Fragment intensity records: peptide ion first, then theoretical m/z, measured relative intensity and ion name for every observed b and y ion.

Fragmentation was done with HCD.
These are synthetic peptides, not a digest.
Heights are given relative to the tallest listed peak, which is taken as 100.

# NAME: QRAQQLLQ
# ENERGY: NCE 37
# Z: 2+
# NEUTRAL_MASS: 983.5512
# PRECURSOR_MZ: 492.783
|peak|Mass|Height|assignment|
|---|---|---|---|
|1|838.49|17|b7|
|2|725.41|70|b6|
|3|612.32|100|b5|
|4|501.30|10|y4|
|5|484.26|41|b4|
|6|356.20|4|b3|
|7|306.66|16|b5++|
|8|285.17|6|b2|
|9|260.16|24|y2|
|10|242.63|6|b4++|
|11|147.08|98|y1|
END

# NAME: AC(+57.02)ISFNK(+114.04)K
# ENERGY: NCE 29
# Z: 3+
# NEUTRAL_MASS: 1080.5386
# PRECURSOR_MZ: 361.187
|peak|Mass|Height|assignment|
|---|---|---|---|
|1|850.48|2|y6|
|2|737.39|65|y5|
|3|650.36|22|y4|
|4|503.29|36|y3|
|5|432.19|12|b4|
|6|389.25|49|y2|
|7|369.20|1|y5++|
|8|345.16|10|b3|
|9|325.68|2|y4++|
|10|232.08|100|b2|
|11|147.11|20|y1|
END

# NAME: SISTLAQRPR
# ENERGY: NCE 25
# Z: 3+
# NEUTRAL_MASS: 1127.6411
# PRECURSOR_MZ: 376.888
|peak|Mass|Height|assignment|
|---|---|---|---|
|1|521.31|2|y9++|
|2|464.77|100|y8++|
|3|421.25|4|y7++|
|4|370.73|2|y6++|
|5|272.17|1|y2|
|6|201.12|5|b2|
END

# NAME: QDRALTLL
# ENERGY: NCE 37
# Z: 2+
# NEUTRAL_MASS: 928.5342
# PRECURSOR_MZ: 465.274
|peak|Mass|Height|assignment|
|---|---|---|---|
|1|798.45|12|b7|
|2|685.36|61|b6|
|3|584.32|28|b5|
|4|471.23|16|b4|
|5|400.19|11|b3|
|6|245.19|20|y2|
|7|132.10|100|y1|
END